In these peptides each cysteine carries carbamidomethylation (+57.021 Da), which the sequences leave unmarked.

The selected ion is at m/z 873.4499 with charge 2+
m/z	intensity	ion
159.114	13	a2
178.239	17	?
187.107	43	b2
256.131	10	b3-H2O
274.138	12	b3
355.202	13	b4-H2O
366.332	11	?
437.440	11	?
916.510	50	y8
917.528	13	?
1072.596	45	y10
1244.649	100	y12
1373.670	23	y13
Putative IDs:
1. SVSVEGDGVADVETLLR (90%)
Modifications: none
Formula: C73H124N20O29
Monoisotopic mass: 1744.8843 Da
Mass error: +0.5 ppm
Explained intensity: 86%
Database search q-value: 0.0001
Measured neutral mass: 1744.885 Da

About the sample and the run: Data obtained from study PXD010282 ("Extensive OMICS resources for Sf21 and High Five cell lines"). Organisms in this study: Spodoptera frugiperda and Trichoplusia ni. Experimental condition: strain: High Five; material: cells; extract: tryptic peptides, high pH reversed-phase prefractionated; method: MaxQuant Andromeda peak list, HCD FTMS. The protease here was trypsin. The peak lists were processed by MaxQuant, which moves fragments of known charge to their 1+ m/z.